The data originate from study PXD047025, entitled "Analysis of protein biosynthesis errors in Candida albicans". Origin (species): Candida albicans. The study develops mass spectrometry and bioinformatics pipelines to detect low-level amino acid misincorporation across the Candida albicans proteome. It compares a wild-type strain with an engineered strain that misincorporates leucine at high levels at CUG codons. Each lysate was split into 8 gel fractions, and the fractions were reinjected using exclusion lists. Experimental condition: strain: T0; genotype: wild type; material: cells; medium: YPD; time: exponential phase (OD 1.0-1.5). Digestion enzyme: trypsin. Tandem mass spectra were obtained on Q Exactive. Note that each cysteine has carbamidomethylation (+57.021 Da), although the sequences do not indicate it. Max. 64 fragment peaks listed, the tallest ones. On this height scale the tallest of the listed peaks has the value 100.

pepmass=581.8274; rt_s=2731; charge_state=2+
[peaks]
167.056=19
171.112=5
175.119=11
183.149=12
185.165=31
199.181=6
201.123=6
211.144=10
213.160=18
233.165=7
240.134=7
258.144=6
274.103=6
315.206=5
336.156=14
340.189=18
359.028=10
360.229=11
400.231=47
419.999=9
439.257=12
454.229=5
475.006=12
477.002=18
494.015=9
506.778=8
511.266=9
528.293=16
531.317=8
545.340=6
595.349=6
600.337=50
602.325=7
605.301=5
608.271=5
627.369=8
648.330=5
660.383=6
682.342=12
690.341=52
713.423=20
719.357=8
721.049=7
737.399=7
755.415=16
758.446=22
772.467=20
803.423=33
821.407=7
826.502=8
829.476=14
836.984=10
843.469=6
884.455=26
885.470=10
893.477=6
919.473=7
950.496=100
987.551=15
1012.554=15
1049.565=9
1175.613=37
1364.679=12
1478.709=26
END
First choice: IVFLGDQSVGK
Est. probability: 90%
Chemical formula: C53H87N13O16; Calculated monoisotopic mass: 1161.6394 Da; Error: +0.8 ppm; Backbone bonds with an ion: 4 of 10; Protein's organism: Candida albicans; Order not fixed by the main ion series: G5-K11
Fragment annotation: 690.341 is y7, 803.423 is y8, 950.496 is y9, 1049.565 is y10, 213.160 is b2, 360.229 is b3, 755.415 is b7-H2O, 185.165 is a2
Likely also present: LKPLEVYDGMYKEQVQPQR/4 at m/z 581.06, with 175.119 is y1, 400.231 is y3, 528.293 is y4, 884.455 is y7, 1012.554 is y8, 1175.613 is y9, 1478.709 is y12